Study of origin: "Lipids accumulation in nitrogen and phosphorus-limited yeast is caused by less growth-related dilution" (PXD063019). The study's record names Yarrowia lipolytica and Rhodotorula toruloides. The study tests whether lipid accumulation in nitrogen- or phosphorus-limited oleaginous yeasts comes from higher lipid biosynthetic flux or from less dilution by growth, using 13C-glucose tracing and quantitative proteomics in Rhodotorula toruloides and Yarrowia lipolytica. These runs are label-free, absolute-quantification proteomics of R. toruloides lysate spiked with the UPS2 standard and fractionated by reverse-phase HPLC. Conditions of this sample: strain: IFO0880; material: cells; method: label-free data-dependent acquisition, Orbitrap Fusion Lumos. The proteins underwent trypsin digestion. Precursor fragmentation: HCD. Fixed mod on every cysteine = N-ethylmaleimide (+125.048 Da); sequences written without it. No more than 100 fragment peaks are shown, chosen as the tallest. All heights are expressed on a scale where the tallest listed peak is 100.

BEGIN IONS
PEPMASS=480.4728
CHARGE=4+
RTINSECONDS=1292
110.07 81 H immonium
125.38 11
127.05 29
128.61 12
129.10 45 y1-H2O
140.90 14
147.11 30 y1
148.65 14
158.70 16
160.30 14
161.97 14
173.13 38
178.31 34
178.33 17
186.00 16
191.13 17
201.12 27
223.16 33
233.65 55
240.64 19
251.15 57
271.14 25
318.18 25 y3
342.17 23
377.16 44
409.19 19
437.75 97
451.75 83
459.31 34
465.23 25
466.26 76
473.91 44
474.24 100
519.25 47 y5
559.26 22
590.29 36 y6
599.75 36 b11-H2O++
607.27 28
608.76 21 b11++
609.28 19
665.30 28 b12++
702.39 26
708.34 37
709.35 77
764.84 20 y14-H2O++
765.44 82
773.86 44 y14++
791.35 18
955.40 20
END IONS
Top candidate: GDTVTM(+15.99)HYHGTLASNGNK (90%)
Calculated mass: 1917.8639 Da
Precursor mass error: -1.0 ppm
Share of listed intensity explained: 23%
Cleavages seen: 6 of 17
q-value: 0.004
Neutral mass: 1917.862 Da
Order not shown by the fragments: G1-V4, T5-T11, S14-N15, G16-N17